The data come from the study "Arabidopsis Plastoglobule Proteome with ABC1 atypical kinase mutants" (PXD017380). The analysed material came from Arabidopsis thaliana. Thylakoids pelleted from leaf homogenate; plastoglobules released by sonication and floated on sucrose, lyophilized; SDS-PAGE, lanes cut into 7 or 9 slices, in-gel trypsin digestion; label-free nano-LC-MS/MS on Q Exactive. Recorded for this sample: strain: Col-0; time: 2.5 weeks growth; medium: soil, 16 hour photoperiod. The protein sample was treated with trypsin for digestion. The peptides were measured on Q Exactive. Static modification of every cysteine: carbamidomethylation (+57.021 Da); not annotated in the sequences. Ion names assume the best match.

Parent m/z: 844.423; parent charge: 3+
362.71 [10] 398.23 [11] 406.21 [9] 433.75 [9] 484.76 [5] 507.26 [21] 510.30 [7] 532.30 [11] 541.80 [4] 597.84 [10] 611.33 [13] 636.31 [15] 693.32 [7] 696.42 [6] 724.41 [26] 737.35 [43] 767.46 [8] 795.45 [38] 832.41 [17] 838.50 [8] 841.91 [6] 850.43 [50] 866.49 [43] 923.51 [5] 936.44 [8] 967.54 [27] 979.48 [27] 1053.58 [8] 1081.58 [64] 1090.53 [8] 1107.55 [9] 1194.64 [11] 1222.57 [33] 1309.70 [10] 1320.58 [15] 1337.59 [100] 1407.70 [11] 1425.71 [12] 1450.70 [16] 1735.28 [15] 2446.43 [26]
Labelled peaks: [(406.21, "y(3)"), (507.26, "y(4)"), (636.31, "y(5)"), (737.35, "y(6)"), (850.43, "y(7)"), (979.48, "y(8)"), (1107.55, "y(9)"), (1222.57, "y(10)"), (1337.59, "y(11)"), (1450.70, "y(12)"), (611.33, "b(6)"), (724.41, "b(7)"), (362.71, "b(7)++"), (795.45, "b(8)"), (398.23, "b(8)++"), (866.49, "b(9)"), (433.75, "b(9)++"), (967.54, "b(10)"), (1081.58, "b(11)"), (1194.64, "b(12)"), (597.84, "b(12)++"), (1309.70, "b(13)"), (832.41, "y(7)-H2O"), (1090.53, "y(9)-NH3"), (1320.58, "y(11)-NH3"), (1407.70, "b(14)-NH3"), (696.42, "a(7)"), (767.46, "a(8)"), (1053.58, "a(11)")]
Possible sequences:
1. GRPAQTLAATNLDDQELTETMQK [0.99]
Mods: none | Intensity explained: 85% | Backbone bonds with an ion: 15 of 22 | Precursor neutral mass: 2530.247 Da | Order taken from the database: G1-T6, M21-K23